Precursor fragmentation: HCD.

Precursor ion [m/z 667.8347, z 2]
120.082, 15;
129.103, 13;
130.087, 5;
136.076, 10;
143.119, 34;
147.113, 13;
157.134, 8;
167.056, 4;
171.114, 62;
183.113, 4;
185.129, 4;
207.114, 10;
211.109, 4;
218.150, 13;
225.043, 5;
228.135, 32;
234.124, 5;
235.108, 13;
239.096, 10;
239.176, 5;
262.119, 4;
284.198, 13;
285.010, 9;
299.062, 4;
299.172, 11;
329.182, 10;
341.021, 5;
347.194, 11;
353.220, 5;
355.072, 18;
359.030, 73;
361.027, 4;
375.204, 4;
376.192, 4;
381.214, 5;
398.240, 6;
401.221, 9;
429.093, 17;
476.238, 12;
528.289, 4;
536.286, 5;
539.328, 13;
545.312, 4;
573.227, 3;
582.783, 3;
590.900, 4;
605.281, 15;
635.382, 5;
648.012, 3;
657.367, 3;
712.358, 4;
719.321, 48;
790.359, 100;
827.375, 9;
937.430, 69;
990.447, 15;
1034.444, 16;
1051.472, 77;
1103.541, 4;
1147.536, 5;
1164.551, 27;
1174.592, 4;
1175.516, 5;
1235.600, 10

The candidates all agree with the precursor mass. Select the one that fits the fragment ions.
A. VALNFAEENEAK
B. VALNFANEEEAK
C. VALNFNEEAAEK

Answer: B
b and y ions matched: 14 for A, 16 for B and 12 for C.

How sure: confident, 99%
Fragment ions: 120.08 is Imm-F, 129.10 is y1-H2O, 130.09 is y1-NH3, 143.12 is a2, 147.11 is y1, 157.13 is int(AL-CO), 171.11 is b2, 185.13 is int(AL), 218.15 is y2, 228.14 is int(LN), 234.12 is int(NF-CO), 262.12 is int(NF), 284.20 is b3, 299.17 is int(ALN), 329.18 is y3-H2O, 347.19 is y3, 375.20 is int(LNF), 381.21 is b4-NH3, 398.24 is b4, 476.24 is y4, 528.29 is b5-NH3, 545.31 is b5, 582.78 is y10 2+, 605.28 is y5, 719.32 is y6, 790.36 is y7, 937.43 is y8, 1034.44 is y9-NH3, 1051.47 is y9, 1147.54 is y10-NH3, 1164.55 is y10, 1235.60 is y11